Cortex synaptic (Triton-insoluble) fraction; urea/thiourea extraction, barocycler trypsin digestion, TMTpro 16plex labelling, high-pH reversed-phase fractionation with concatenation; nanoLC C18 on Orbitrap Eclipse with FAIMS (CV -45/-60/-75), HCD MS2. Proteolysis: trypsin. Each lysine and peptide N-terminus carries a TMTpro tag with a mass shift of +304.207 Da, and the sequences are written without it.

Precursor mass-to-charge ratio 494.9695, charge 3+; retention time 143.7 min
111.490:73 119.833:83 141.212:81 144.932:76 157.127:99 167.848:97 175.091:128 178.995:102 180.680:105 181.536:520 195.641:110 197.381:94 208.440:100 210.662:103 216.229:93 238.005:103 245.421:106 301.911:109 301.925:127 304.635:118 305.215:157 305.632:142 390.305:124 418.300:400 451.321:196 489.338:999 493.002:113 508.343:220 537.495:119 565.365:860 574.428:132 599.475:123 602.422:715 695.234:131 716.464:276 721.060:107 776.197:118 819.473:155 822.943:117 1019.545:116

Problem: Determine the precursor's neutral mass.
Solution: 1481.887 Da, which is the difference m/z − 1.00728 multiplied by 3.

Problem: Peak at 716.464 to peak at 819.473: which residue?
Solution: For a gap of 103.009, the match is cysteine (C), with residue mass 103.009.

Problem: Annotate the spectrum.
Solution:
489.338	b2
565.365	y3
602.422	b3
418.300	b1
716.464	b4
508.343	y2
451.321	y1
305.215	cleaved tag
819.473	b5
574.428	a3
390.305	a1

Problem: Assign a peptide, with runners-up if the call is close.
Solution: LALNCVGGK (confidence 0.99)

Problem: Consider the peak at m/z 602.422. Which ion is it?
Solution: The annotation at m/z 602.422 is b3, which stands for the first 3 residues (LAL), charge 1+.